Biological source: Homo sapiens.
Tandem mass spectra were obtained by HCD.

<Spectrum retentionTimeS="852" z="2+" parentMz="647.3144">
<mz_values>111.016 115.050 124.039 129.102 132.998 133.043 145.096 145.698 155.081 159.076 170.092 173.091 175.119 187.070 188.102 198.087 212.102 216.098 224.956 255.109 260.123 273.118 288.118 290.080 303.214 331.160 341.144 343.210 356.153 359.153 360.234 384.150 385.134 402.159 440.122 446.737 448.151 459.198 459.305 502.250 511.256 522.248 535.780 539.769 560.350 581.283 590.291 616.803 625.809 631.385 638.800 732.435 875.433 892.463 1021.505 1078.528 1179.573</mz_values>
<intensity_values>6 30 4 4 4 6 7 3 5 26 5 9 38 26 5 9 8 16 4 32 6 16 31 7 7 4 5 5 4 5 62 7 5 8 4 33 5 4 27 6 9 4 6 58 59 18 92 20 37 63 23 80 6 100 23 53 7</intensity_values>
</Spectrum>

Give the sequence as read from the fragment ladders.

Neutral mass 1292.614 Da (precursor m/z 647.3144, 2+).

Here is the y series, read from the C-terminus and starting from water plus a proton (19.018):
y1 175.119: +156.101 = R
y2 303.214: +128.095 = K
y3 360.234: +57.020 = G
y4 459.305: +99.071 = V
y5 560.350: +101.045 = T
y6 631.385: +71.035 = A
y7 732.435: +101.050 = T
y8 892.463: +160.028 = C(+57.02)
y9 1021.505: +129.042 = E
y10 1078.528: +57.023 = G
y11 1179.573: +101.045 = T
Subtracting the last y ion from MH+: 114.05 = perhaps N, or G + G

b series read N-terminus first; origin at a proton (1.007):
b? 115.050: +114.043 = perhaps N, or G + G
b? 216.098: +101.048 = T
b? 273.118: +57.020 = G
b? 402.159: +129.041 = E

Together the steps give [114.043]TGEC[Carbamidomethyl]TATVGKR, with each open stretch written as its mass.

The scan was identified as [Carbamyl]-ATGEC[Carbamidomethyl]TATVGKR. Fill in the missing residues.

114.043 = [Carbamyl]-A (calculated 114.043)
Whole peptide: calculated 1292.614 Da, measured 1292.614.

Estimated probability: 99%
Matched peaks: y1 = 175.119, y2 = 303.214, y3 = 360.234, y4 = 459.305, y5 = 560.350, y6 = 631.385, y7 = 732.435, y8 = 892.463, y8++ = 446.737, y9 = 1021.505, y9++ = 511.256, y10 = 1078.528, y10++ = 539.769, y11 = 1179.573, y11++ = 590.291, b1 = 115.050, b2 = 216.098, b3 = 273.118, b4 = 402.159, y3-NH3 = 343.210, y8-NH3 = 875.433, y9-H2O++ = 502.250, y11-H2O++ = 581.283, b2-H2O = 198.087, b3-H2O = 255.109, b4-H2O = 384.150, a2 = 188.102, parent-NH3++ = 638.800, internal-TA-CO = 145.096, internal-TA-H2O = 155.081, internal-TG = 159.076, internal-TA = 173.091, internal-GE = 187.070, internal-TGE = 288.118, internal-EC[Carbamidomethyl] = 290.080, internal-TGEC[Carbamidomethyl] = 448.151, immonium C(cam) = 133.043